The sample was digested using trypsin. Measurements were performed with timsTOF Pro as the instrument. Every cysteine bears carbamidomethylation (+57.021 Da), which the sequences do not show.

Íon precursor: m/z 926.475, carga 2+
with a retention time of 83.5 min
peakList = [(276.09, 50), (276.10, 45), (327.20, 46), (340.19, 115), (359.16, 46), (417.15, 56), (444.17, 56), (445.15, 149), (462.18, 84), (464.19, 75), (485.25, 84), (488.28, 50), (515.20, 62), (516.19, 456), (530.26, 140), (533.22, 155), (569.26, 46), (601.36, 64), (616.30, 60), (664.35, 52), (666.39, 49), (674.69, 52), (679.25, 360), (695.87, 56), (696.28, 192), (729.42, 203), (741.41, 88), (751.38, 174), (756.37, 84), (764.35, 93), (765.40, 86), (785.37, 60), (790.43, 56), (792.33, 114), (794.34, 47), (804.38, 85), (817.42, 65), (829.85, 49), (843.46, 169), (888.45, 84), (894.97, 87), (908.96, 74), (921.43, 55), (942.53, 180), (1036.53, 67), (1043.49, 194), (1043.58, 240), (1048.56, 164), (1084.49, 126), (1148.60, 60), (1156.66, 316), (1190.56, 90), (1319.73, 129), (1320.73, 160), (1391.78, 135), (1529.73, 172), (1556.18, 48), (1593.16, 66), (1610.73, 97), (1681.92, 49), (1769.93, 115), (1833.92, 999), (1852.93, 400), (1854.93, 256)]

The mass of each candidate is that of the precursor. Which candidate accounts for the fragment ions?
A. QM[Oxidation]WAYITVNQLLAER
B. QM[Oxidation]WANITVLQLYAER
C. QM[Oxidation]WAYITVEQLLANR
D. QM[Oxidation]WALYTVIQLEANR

Option A, QM[Oxidation]WAYITVNQLLAER. In terms of matched b and y ions, the counts are 13 for A, 5 for B, 10 for C and 8 for D.

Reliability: confident
Assignments:
276.10  b2
444.17  b3-H2O
445.15  b3-NH3
462.18  b3
488.28  y4
515.20  b4-H2O
516.19  b4-NH3
533.22  b4
601.36  y5
679.25  b5-NH3
695.87  y12++
696.28  b5
729.42  y6
792.33  b6-NH3
843.46  y7
942.53  y8
1043.58  y9
1156.66  y10
1319.73  y11
1320.73  y11 isotope